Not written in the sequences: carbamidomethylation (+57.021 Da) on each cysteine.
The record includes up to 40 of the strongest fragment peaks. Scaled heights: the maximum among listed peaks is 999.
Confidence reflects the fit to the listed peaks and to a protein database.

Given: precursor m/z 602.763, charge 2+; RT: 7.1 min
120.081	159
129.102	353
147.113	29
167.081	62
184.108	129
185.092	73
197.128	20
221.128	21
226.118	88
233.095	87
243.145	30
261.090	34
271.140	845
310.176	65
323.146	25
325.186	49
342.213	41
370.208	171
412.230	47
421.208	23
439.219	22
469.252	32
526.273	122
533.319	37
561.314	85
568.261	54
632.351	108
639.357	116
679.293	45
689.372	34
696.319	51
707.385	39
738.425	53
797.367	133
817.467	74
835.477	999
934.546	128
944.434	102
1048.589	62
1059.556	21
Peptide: EMFTQEEYK (99%)
Mods: none
Molecular formula: C53H77N11O19S
Matched intensity: 25%
Bond coverage: 7 of 8
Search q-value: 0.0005
Fragment annotation: 147.113 = y_1 | 310.176 = y_2 | 439.219 = y_3 | 568.261 = y_4 | 696.319 = y_5 | 797.367 = y_6 | 944.434 = y_7 | 261.090 = b_2 | 129.102 = y_1-H2O | 421.208 = y_3-H2O | 679.293 = y_5-NH3 | 233.095 = a_2 | 120.081 = immonium F

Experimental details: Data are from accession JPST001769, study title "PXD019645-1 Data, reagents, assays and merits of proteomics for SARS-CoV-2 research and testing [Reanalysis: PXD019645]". Proteolytic enzyme: trypsin. The data come from Orbitrap Fusion Lumos.